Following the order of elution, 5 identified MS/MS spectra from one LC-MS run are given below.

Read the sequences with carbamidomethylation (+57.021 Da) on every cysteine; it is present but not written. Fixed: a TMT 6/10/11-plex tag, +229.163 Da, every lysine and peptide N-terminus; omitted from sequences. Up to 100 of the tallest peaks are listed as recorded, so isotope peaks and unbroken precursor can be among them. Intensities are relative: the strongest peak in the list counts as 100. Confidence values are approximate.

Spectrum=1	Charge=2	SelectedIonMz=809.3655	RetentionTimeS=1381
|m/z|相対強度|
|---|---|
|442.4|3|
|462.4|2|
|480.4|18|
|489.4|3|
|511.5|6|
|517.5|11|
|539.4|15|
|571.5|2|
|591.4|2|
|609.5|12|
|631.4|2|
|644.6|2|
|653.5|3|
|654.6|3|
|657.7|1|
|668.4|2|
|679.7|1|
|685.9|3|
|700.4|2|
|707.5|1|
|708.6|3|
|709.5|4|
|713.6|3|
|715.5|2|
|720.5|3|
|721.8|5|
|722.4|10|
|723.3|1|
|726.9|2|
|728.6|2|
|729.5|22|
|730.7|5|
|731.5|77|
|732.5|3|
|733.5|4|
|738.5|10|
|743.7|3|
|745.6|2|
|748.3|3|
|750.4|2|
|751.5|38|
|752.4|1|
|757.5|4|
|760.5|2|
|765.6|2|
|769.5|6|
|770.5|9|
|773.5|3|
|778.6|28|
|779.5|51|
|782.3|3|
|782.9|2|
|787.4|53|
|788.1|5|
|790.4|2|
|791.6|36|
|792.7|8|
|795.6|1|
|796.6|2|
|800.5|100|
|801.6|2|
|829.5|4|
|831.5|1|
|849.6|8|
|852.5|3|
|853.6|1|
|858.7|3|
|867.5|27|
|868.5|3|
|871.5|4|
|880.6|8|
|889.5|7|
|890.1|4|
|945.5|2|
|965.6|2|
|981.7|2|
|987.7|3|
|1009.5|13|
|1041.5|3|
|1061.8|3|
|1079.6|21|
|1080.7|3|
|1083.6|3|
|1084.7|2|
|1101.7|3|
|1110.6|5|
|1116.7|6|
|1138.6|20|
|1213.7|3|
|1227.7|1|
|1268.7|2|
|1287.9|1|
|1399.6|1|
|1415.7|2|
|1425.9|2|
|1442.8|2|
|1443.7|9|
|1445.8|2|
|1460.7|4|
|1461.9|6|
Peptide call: TGEPDEEEGTFR with a sodium ion in place of a proton (+21.982 Da) (unlocalised) [highly likely]
Protein match: Phospholemman (Fxyd1, Q9Z239) | Taxon: Mus musculus
Identified fragments:
480.4	y4
511.5	a3
539.4	b3
609.5	y5
720.5	y6-H2O
733.5	b5-H2O
738.5	y6
751.5	b5
752.4	b5 isotope
800.5	prec-H2O++
849.6	y7-H2O
852.5	a6
867.5	y7
868.5	y7 isotope
880.6	b6
1009.5	b7
1079.6	y9
1080.7	y9 isotope
1110.6	a8
1138.6	b8
1415.7	a11
1443.7	b11

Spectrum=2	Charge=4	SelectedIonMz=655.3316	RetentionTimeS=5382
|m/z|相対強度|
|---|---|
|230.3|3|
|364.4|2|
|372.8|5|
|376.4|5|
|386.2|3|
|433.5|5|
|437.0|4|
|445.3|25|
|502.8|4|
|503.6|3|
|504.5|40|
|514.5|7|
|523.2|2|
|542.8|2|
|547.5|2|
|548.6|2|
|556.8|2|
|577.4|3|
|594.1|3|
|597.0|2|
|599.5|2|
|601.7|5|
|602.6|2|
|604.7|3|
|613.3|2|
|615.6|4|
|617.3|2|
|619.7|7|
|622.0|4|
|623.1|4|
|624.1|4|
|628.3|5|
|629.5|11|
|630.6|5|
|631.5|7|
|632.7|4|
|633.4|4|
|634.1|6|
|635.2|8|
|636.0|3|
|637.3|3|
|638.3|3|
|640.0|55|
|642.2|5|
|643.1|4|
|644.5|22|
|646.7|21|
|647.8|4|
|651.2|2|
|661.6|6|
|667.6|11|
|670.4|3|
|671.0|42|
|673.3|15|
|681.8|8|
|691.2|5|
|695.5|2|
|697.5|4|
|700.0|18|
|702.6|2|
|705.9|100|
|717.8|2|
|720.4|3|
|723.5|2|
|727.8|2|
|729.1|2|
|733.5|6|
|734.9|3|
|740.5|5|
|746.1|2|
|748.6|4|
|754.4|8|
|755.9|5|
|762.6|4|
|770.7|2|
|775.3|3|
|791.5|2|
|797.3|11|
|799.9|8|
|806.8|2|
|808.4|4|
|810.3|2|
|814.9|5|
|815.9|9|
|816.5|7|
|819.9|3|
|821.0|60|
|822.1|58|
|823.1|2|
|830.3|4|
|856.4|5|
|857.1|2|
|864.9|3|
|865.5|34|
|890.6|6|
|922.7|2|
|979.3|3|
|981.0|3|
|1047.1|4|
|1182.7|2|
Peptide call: GINFTQLSIDNCDRNDAGK plus a sodium ion in place of a proton (+21.982 Da), site not determined [highly likely]
Protein match: Titin (Ttn, A2ASS6) | Taxon: Mus musculus
Identified fragments:
376.4	y1
433.5	y2
445.3	y6++
504.5	y3
514.5	b3
640.0	y9++
644.5	b4-NH3
661.6	b4
671.0	b10++
733.5	y5
762.6	b5
890.6	b6

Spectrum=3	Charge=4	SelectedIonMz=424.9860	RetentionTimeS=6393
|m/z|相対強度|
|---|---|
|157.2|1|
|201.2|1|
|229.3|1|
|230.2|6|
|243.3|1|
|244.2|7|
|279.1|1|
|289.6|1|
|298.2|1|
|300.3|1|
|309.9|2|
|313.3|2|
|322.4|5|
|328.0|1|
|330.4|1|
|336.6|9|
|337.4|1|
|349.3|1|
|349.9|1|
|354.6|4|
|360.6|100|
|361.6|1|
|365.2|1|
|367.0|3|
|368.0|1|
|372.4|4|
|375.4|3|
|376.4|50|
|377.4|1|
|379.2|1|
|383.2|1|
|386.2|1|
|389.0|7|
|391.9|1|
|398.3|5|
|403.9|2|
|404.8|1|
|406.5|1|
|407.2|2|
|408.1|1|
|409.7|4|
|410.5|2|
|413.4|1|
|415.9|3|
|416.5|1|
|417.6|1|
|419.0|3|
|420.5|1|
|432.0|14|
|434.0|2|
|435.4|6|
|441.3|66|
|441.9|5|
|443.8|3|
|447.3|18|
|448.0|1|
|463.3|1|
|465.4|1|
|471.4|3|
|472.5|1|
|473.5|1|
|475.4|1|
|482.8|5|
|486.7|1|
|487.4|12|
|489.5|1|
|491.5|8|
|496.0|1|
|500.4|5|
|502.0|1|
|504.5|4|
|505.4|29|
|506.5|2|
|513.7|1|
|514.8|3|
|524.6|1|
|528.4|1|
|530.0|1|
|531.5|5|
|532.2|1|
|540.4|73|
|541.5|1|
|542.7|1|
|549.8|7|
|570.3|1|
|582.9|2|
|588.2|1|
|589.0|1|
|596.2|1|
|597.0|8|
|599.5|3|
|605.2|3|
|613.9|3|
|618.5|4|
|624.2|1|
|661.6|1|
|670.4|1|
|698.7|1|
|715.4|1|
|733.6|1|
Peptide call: AAVQVLDDIEK plus a calcium ion in place of two protons (+37.947 Da), site not determined [highly likely]
Protein match: Methylmalonyl-CoA mutase, mitochondrial (Mmut, P16332) | Taxon: Mus musculus
Identified fragments:
372.4	b2
376.4	y1
377.4	y1 isotope
443.8	y5++
471.4	b3
472.5	b3 isotope
487.4	y2-H2O
491.5	y6-H2O++
500.4	y6++
505.4	y2
506.5	y2 isotope
540.4	b8++
597.0	b9++
599.5	b4
613.9	y8++
618.5	y3

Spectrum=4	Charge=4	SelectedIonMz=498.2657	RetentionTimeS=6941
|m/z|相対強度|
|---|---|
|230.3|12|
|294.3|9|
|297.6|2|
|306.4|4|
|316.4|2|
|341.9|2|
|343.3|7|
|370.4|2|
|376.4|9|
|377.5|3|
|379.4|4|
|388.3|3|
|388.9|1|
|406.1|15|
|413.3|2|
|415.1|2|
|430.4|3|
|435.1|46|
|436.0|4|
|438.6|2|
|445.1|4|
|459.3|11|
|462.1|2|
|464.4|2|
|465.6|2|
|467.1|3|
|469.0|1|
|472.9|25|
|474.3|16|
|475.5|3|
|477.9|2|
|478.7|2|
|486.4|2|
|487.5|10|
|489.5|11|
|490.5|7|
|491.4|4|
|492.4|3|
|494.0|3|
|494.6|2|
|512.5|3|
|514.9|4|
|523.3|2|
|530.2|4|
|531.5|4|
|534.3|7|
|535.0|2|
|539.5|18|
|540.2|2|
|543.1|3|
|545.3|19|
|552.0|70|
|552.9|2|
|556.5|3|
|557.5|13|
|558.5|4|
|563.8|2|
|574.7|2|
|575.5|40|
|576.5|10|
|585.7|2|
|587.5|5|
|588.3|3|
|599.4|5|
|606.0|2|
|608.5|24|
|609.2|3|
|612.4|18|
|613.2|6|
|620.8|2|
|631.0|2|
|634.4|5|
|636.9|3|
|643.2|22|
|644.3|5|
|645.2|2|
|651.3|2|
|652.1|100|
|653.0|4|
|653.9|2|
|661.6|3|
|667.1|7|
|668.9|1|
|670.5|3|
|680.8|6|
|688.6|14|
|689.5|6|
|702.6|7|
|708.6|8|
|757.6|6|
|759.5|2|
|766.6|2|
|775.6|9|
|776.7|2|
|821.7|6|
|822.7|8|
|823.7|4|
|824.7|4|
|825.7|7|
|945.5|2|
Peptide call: IMTISIGEGYAPNK plus a calcium ion in place of two protons (+37.947 Da), site not determined [highly likely]
Protein match: Plakophilin-2 (Pkp2, Q9CQ73) | Taxon: Mus musculus
Identified fragments:
294.3	y3++
343.3	b1
376.4	y1
377.5	y1 isotope
474.3	b2
523.3	y7++
552.0	y8++
575.5	b3
576.5	b3 isotope
587.5	y3
608.5	y9++
652.1	y10++
670.5	b4-H2O
688.6	b4
689.5	b4 isotope
708.6	y11++
757.6	b5-H2O
775.6	b5
776.7	b5 isotope

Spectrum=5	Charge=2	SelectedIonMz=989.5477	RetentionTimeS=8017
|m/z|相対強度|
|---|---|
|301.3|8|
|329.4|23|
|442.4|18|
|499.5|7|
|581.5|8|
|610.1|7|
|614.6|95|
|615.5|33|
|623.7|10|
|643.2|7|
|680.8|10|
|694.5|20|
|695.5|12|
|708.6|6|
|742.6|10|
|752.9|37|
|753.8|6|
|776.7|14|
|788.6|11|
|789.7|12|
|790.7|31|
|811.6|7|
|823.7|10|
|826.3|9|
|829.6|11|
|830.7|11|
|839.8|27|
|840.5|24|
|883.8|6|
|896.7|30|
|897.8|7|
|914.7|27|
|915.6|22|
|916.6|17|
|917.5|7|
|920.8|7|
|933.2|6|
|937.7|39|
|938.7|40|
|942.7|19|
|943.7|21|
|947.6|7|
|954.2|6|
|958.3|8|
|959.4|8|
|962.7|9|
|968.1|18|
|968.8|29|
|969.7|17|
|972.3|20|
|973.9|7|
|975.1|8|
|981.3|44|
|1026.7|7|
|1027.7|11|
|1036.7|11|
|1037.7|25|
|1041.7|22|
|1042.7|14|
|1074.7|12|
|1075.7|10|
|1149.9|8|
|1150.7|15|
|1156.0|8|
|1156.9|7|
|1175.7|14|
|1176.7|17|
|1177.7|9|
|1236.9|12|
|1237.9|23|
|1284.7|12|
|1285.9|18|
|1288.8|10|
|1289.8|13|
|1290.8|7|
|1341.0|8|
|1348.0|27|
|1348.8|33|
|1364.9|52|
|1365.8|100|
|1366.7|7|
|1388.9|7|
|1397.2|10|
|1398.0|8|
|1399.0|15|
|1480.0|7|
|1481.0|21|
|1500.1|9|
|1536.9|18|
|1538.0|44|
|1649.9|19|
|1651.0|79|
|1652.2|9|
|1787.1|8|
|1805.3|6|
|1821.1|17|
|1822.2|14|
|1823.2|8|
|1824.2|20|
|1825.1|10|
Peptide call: VIGN[Deamidated]QSLVNELTFSAR [almost certain]
Calculated monoisotopic mass: 1977.0734 Da | Precursor error: +3.8 ppm | Share of listed intensity explained: 32% | Protein match: Delta(3,5)-Delta(2,4)-dienoyl-CoA isomerase, mitochondrial (Ech1, O35459) | Taxon: Mus musculus
Identified fragments:
301.3	a1
329.4	b1
442.4	b2
499.5	b3
581.5	y5
610.1	y11-H2O++
614.6	b4
615.5	b4 isotope
694.5	y6
742.6	b5
811.6	b6-H2O
823.7	y7
829.6	b6
914.7	a7
937.7	y8
942.7	b7
1036.7	y9
1041.7	b8
1042.7	b8 isotope
1149.9	y10
1236.9	y11
1284.7	b10
1364.9	y12
1398.0	b11
1480.0	y13
1481.0	b12-H2O
1536.9	y14
1649.9	y15
1787.1	b15-NH3

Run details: Material from Mus musculus was analysed. Recorded for this sample: strain: Diversity Outbred; material: heart; mixed in run: 10 mice of ages 6, 12 and 18 months, both sexes. The digestion used trypsin. The instrument in this experiment was Orbitrap Fusion; ions were fragmented by CID. Expect fragment mass errors of up to 0.5 m/z.